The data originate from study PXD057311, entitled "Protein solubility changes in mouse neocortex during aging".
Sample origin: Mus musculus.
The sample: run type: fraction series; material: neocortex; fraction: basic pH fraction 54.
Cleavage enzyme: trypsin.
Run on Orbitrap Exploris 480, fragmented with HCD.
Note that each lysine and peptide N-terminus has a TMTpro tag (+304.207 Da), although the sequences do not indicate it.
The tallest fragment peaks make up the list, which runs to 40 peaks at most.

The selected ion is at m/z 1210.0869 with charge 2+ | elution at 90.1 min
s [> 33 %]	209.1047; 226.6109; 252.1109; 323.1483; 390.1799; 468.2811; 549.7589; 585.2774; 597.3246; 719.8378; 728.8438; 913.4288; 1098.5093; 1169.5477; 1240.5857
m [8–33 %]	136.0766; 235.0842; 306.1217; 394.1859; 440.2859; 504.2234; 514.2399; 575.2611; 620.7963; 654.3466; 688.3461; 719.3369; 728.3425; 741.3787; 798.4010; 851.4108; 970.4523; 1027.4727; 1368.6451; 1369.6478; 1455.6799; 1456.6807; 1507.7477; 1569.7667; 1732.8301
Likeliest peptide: YEGSGDGGAAAQSLYIANHAY
Assignment confidence: firm
PTMs: only the fixed ones; Theoretical neutral mass: 2418.1413 Da; Error: +7.4 ppm; Share of listed intensity explained: 70%; Bond coverage: 18 of 20; Order not fixed by the main ion series: H19-Y21
Peak identities: 390.1799 [y3 +HAY] | 504.2234 [y4 +N] | 575.2611 [y5 +A] | 688.3461 [y6 +I] | 851.4108 [y7 +Y] | 468.2811 [b1 +Y] | 597.3246 [b2 +E] | 654.3466 [b3 +G] | 741.3787 [b4 +S] | 798.4010 [b5 +G] | 913.4288 [b6 +D] | 970.4523 [b7 +G] | 1027.4727 [b8 +G] | 1098.5093 [b9 +A] | 1169.5477 [b10 +A] | 1240.5857 [b11 +A] | 1368.6451 [b12 +Q] | 1455.6799 [b13 +S] | 440.2859 [a1] | 209.1047 [internal HA] | 252.1109 [internal NH] | 323.1483 [internal ANH] | 394.1859 [internal ANHA] | 136.0766 [imm(Y)] | 1369.6478 [b12 isotope] | 1456.6807 [b13 isotope]